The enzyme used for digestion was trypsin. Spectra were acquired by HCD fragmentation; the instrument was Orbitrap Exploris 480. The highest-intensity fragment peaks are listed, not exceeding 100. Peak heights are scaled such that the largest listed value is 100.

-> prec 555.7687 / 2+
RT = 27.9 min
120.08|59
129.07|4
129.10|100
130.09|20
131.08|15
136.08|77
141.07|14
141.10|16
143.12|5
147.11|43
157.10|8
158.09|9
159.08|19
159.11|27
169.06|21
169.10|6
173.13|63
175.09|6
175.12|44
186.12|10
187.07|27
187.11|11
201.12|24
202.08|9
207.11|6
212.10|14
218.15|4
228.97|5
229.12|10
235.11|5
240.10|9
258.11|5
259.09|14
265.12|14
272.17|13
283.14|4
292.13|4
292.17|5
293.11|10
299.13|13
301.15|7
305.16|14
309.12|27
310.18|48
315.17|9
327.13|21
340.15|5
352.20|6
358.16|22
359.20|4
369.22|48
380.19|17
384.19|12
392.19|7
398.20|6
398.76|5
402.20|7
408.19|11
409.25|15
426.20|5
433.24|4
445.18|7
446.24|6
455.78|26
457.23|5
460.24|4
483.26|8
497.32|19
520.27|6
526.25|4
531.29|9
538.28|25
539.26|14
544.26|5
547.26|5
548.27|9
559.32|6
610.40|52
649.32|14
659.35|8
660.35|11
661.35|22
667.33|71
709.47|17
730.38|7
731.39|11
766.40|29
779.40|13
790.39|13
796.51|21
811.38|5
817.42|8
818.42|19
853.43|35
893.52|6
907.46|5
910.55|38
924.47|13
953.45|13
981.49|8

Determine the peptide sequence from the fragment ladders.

Precursor at m/z 555.7687 and 2+, hence neutral mass 1109.523 Da.

Reading the y ions from the C-terminus, with water plus a proton (19.018) as the start:
y1 147.11: +128.09 = K
y2 310.18: +163.07 = Y
y3 409.25: +99.07 = V
y4 538.28: +129.03 = E
y5 667.33: +129.05 = E
y6 766.40: +99.07 = V
y7 853.43: +87.03 = S
y8 924.47: +71.04 = A
y9 981.49: +57.02 = G
Mass difference, last y ion to MH+: 129.04 = E

Starting from a proton (1.007), the b series reads from the N-terminus:
b? 187.07: +186.06 = possibly W, or A + D, or E + G
b? 258.11: +71.04 = A

Peptide: EGASVEEVYK | calculated mass: 1109.524 Da.

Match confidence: secure
Peak assignments: 129.10 -> y1-H2O, 130.09 -> y1-NH3, 136.08 -> imm Y, 147.11 -> y1, 159.08 -> a2, 169.06 -> b2-H2O, 187.07 -> b2, 240.10 -> b3-H2O, 258.11 -> b3, 292.17 -> y2-H2O, 310.18 -> y2, 315.17 -> internal GASV, 327.13 -> b4-H2O, 340.15 -> internal VEE-H2O, 358.16 -> internal VEE, 409.25 -> y3, 426.20 -> b5-H2O, 457.23 -> internal VEEV, 520.27 -> y4-H2O, 538.28 -> y4, 547.26 -> p-NH3^2, 649.32 -> y5-H2O, 667.33 -> y5, 766.40 -> y6, 853.43 -> y7, 924.47 -> y8, 981.49 -> y9